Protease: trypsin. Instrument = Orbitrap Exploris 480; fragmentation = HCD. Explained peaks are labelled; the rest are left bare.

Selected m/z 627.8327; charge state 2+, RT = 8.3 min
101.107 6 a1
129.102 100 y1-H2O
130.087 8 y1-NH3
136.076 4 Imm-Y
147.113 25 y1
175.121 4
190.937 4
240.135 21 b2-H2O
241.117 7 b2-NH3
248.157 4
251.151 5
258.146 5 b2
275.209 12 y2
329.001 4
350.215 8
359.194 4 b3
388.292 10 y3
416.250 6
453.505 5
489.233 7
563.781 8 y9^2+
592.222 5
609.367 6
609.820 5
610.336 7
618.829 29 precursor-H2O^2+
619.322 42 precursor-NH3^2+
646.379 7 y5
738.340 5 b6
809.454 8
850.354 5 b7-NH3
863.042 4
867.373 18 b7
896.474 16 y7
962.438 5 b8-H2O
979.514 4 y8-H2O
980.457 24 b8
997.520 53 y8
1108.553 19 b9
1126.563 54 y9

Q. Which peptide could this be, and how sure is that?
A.
#1 KETSYEEIKK | near certain

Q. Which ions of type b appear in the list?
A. b2, b3, b6, b7, b8 and b9.

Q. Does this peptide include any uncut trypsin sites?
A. It contains 2, located after K1 and K9.